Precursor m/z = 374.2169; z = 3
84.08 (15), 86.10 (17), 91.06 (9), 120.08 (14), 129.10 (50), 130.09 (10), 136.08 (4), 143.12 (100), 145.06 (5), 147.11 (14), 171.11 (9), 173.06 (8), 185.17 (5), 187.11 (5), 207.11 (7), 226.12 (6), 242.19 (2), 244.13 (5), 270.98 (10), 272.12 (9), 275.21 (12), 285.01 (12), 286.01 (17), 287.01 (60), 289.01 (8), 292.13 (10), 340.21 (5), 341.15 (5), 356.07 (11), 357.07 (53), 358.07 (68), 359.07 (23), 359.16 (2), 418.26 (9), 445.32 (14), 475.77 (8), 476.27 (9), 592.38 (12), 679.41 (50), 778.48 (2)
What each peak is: 147.11 [y1 +K], 275.21 [y2 +K], 445.32 [y4 +GL], 592.38 [y5 +F], 679.41 [y6 +S], 340.21 [y6^2], 778.48 [y7 +V], 418.26 [y8^2 +G], 475.77 [y9^2 +D], 171.11 [b2 +AV], 129.10 [y1-18], 130.09 [y1-17], 143.12 [a2], 226.12 [internal-GVS-18], 244.13 [internal-GVS], 272.12 [internal-VDG], 292.13 [internal-SFG], 359.16 [internal-DGVS], 84.08 [imm(K-17)], 86.10 [imm(L/I)], 120.08 [imm(F)]
Proposed sequence: AVDGVSFGLKK
Confidence: near certain
Calculated monoisotopic mass: 1119.6288 Da | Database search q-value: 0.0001 | Neutral mass: 1119.629 Da | Residues the ladder does not order: A1-V2, G8-L9

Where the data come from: Recorded for this sample: organism: Helicobacter pylori. The digesting enzyme was trypsin.